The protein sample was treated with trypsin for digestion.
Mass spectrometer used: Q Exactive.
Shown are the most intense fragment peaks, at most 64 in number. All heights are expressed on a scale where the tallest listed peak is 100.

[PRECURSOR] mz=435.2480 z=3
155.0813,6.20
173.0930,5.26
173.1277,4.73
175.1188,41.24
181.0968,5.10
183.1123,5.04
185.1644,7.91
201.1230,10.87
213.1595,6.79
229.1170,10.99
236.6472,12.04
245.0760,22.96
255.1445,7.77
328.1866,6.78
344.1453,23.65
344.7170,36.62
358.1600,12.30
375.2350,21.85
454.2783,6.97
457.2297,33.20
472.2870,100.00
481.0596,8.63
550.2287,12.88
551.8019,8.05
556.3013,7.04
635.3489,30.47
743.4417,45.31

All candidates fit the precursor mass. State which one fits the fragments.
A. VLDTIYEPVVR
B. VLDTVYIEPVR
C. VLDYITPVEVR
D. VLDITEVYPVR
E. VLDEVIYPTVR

E; VLDEVIYPTVR. How many b and y ions does each candidate match? 3 for A, 3 for B, 3 for C, 3 for D and 9 for E.

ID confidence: 99%
Ion assignments: internal TV-CO at 173.1277 | y1 at 175.1188 | internal TV-H2O at 183.1123 | a2 at 185.1644 | internal TV at 201.1230 | b2 at 213.1595 | internal LD at 229.1170 | y4^2+ at 236.6472 | internal DE at 245.0760 | b3 at 328.1866 | internal DEV at 344.1453 | internal LDE at 358.1600 | y3 at 375.2350 | y4-H2O at 454.2783 | b4 at 457.2297 | y4 at 472.2870 | b5 at 556.3013 | y5 at 635.3489